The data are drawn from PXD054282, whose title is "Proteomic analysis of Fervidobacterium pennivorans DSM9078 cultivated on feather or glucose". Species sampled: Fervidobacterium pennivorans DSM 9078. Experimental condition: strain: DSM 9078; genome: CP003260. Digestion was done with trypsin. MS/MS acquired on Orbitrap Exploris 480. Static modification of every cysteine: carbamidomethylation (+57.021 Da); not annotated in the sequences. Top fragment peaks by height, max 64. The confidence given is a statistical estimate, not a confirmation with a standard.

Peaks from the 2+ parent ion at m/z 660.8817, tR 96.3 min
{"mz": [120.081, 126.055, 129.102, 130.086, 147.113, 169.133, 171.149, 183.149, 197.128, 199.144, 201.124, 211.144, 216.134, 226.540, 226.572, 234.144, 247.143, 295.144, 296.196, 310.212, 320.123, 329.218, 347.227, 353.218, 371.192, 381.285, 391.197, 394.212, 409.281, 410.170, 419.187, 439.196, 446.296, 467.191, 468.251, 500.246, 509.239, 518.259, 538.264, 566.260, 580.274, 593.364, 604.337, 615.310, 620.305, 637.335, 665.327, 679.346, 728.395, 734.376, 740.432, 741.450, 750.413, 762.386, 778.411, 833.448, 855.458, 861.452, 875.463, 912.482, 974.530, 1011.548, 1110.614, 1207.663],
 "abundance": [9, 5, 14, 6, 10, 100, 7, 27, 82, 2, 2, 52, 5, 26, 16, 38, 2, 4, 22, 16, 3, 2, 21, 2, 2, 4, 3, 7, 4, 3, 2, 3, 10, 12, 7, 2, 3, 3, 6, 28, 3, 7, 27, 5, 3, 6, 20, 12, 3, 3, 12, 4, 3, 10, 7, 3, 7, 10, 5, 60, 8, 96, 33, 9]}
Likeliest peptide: IPVVGDFFVISK, probability 99%
PTMs: none | Formula: C65H101N13O16 | Error: -0.1 ppm | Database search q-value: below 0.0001 | Source protein: Carbohydrate ABC transporter substrate-binding protein, CUT1 family (Ferpe_0815, H9UBN8) | Location: 281-292 | Neutral mass: 1319.749 Da
Peak annotations: imm(F) = 120.08; y1-H2O = 129.10; y1-NH3 = 130.09; y1 = 147.11; internal PV-CO = 169.13; internal VV-CO = 171.15; a2 = 183.15; internal PV = 197.13; internal VV = 199.14; internal IS = 201.12; b2 = 211.14; y2-H2O = 216.13; y2 = 234.14; internal FV = 247.14; internal FF = 295.14; internal PVV = 296.20; b3 = 310.21; internal GDF = 320.12; y3-H2O = 329.22; y3 = 347.23; internal PVVG = 353.22; internal VVGD = 371.19; a4 = 381.29; internal FFV = 394.21; b4 = 409.28; internal DFF = 410.17; y4 = 446.30; internal GDFF = 467.19; internal DFFV = 509.24; y5 = 593.36; y11 2+ = 604.34; internal PVVGDF = 615.31; b7 = 728.40; y6 = 740.43; y7 = 855.46; b8 = 875.46; y8 = 912.48; b9 = 974.53; y9 = 1011.55; y10 = 1110.61; y11 = 1207.66